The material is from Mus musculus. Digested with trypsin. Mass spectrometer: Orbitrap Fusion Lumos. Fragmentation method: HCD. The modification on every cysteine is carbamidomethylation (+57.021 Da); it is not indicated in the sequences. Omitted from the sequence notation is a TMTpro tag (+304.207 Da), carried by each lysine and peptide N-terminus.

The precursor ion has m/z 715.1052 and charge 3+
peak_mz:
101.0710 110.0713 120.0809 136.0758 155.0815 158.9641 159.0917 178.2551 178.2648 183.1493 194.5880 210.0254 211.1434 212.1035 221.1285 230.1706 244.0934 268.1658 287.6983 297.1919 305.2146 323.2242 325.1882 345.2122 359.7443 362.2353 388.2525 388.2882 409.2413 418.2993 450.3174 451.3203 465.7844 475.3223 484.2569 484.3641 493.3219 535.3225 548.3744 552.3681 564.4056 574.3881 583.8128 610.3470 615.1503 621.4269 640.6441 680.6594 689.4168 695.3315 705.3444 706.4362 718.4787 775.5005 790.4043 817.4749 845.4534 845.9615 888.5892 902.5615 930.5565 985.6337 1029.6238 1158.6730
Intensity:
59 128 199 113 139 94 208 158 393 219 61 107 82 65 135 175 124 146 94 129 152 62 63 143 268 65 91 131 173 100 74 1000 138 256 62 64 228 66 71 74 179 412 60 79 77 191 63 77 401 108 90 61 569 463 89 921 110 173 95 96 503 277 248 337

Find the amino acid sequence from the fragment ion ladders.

The 3+ precursor ion, m/z 715.1052, has neutral mass 2142.294 Da.

In the y series, reading runs from the C-terminus and begins at water plus a proton (19.018):
y1 451.3203: +432.3025 = K(+304.21)
y2 564.4056: +113.0853 = L/I
y3 621.4269: +57.0213 = G
y4 718.4787: +97.0518 = P
y5 775.5005: +57.0218 = G
y6 888.5892: +113.0887 = L/I
y7 985.6337: +97.0445 = P
Remaining mass between the last y ion and MH+: 1157.67 = a stretch of undetermined residues

b series (read from the N-terminus; start 1.007, a proton):
b1 362.2353: +361.2280 = G with the terminal +304.21
b2 475.3223: +113.0870 = L/I
b3 574.3881: +99.0658 = V
b4 689.4168: +115.0287 = D
b5 817.4749: +128.0581 = Q
b6 930.5565: +113.0816 = L/I
b7 1029.6238: +99.0673 = V
b8 1158.6730: +129.0492 = E

The spectrum matches GLVDQLVEPLGPGIK, whose calculated mass is 2142.291 Da. Caveat: nothing in these steps tells L from I.

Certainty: 0.99
Interpreted peaks: 451.3203 (y1), 817.4749 (b5), 718.4787 (y4), 930.5565 (b6), 775.5005 (y5), 574.3881 (b3), 689.4168 (b4), 1158.6730 (b8), 985.6337 (y7), 359.7443 (y4^2+), 475.3223 (b2), 1029.6238 (b7), 493.3219 (y7^2+), 183.1493 (int(PL-CO)), 621.4269 (y3), 564.4056 (y2), 305.2146 (intact tag), 268.1658 (int(PLG)), 155.0815 (int(GP)), 244.0934 (int(DQ)), 902.5615 (a6), 888.5892 (y6), 388.2525 (y5^2+), 211.1434 (int(PL)), 535.3225 (int(PLGPGI)), 362.2353 (b1), 212.1035 (int(GPG)), 325.1882 (int(LGPG)), 101.0710 (imm Q)